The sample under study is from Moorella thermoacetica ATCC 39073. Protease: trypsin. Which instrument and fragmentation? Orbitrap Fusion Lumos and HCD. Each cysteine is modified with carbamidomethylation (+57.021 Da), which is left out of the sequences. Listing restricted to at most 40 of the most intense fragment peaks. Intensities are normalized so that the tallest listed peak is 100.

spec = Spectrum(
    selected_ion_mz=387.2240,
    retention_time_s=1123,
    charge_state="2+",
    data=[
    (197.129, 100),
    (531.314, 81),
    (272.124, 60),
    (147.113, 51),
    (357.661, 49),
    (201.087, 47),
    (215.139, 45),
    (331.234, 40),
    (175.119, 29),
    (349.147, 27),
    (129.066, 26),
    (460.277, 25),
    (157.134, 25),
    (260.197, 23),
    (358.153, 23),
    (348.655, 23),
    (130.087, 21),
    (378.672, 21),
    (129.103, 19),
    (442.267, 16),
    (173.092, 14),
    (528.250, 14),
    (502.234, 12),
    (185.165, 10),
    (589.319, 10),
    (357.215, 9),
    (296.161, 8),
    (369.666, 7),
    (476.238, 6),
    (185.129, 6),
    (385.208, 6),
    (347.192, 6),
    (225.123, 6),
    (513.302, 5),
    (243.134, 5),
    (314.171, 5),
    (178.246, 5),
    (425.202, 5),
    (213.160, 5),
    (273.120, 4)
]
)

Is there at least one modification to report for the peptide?
No, there is none to report.

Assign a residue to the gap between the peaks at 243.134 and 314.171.
The spacing comes out at 71.037. That corresponds to alanine (A), residue mass 71.037.

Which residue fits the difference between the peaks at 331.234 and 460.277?
The distance between the peaks is 129.043, which fits the residue mass of glutamate (E), 129.043.

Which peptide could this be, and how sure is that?
- EIAEAIK | confident, 99%

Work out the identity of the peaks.
129.10 [y1-H2O], 130.09 [y1-NH3], 147.11 [y1], 215.14 [a2], 225.12 [b2-H2O], 243.13 [b2], 260.20 [y2], 272.12 [int(AEA)], 296.16 [b3-H2O], 314.17 [b3], 331.23 [y3], 385.21 [int(IAEA)], 425.20 [b4-H2O], 442.27 [y4-H2O], 460.28 [y4], 513.30 [y5-H2O], 531.31 [y5]

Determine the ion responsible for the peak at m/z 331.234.
The ion at m/z 331.234 is y3, corresponding to the last 3 residues (AIK), charge 1+.

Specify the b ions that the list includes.
b2 and b3.

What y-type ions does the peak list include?
y1, y2, y3, y4 and y5.

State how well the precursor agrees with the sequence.
Referenced to the computed m/z of 387.2238, the error is +0.5 ppm.